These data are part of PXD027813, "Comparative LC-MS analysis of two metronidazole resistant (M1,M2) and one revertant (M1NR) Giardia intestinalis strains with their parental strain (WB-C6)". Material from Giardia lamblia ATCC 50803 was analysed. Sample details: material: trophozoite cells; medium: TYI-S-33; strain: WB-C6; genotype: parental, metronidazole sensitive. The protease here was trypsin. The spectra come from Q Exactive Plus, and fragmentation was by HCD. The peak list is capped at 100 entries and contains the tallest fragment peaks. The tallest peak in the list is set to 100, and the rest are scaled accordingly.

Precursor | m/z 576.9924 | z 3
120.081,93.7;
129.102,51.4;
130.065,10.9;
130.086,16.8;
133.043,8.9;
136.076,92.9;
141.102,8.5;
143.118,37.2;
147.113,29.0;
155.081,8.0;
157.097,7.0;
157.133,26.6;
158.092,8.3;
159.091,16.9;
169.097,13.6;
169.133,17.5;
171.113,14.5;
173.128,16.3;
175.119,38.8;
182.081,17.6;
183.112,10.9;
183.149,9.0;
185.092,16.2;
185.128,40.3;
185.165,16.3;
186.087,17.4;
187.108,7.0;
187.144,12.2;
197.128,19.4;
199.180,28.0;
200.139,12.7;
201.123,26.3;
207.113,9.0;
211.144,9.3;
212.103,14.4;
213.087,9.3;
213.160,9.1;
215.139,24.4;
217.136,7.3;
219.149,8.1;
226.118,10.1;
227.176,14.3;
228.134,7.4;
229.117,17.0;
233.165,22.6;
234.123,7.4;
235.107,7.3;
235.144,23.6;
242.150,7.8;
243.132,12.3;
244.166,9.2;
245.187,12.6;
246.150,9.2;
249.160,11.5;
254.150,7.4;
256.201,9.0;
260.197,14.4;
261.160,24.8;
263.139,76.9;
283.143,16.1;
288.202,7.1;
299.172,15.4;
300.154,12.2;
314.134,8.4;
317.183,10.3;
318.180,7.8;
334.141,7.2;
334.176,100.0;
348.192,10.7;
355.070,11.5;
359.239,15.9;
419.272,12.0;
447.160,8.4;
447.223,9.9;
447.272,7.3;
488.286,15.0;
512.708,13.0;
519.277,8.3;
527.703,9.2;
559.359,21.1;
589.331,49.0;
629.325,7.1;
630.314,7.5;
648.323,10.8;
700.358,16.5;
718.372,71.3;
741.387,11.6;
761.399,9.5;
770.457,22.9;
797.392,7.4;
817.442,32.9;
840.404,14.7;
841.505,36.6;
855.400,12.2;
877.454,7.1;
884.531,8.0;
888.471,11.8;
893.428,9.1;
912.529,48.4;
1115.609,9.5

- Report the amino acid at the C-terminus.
  Arginine (R)

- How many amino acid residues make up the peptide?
  The peptide is 17 residues long.

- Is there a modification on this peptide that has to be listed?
  No, nothing to report.

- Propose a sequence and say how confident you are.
  KGFIIPGGAAVETEIAR
Estimated probability: 0.99
Other possibilities: none in contention

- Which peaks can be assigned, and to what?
  120.081 imm(F) | 718.372 y(6) | 589.331 y(5) | 912.529 b(10) | 175.119 y(1) | 817.442 y(7) | 770.457 b(8) | 559.359 b(5) | 186.087 int. GGA | 700.358 y(6)-H2O | 283.143 int. PGGA | 359.239 y(3) | 299.172 int. GAAV | 488.286 y(4) | 212.103 int. PGG | 169.097 b(2)-NH3 | 300.154 int. AVE | 888.471 y(8) | 158.092 y(1)-NH3 | 884.531 a(10) | 318.180 int. GFI | 242.150 int. AAV

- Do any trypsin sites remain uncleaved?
  Count: 1. Location: after K1.

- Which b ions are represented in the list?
  b5, b8 and b10.

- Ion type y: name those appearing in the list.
  y1, y3, y4, y5, y6, y7 and y8.